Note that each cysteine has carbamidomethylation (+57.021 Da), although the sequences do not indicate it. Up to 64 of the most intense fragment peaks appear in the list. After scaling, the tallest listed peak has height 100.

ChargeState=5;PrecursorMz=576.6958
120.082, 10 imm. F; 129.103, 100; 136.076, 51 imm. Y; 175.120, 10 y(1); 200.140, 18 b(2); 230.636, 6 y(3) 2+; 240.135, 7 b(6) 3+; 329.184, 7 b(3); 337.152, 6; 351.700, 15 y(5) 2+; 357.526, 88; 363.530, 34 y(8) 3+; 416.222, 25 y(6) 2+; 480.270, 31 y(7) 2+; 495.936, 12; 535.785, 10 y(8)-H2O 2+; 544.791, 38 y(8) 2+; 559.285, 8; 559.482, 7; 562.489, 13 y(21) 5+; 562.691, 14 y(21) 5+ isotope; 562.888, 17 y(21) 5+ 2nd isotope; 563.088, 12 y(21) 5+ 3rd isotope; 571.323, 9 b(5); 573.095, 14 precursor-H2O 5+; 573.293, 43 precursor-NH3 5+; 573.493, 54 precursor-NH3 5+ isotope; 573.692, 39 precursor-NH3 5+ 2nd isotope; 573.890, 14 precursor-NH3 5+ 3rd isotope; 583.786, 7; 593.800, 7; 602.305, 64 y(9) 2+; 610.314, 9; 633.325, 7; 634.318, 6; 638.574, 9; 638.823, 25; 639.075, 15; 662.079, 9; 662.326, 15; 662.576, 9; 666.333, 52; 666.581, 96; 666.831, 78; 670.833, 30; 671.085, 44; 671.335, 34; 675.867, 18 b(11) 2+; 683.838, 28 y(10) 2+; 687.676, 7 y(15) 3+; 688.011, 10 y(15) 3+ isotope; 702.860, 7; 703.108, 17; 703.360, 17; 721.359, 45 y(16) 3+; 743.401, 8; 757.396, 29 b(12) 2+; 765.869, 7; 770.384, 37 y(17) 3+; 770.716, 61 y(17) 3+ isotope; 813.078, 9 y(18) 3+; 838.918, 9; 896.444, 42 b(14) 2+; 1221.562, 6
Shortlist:
  AKENKFTVREFYYDEKEIERER | 99%
Modifications: none
Error: +6.1 ppm
Bonds covered: 16 of 21
Protein match: V-type proton ATPase subunit C 2 (ATP6V1C2, Q8NEY4)
Location: 240-261
Protein's organism: Homo sapiens
Observed mass: 2878.443 Da

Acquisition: Taxon: Homo sapiens. The enzyme used for digestion was trypsin. Peptide fragmentation: HCD.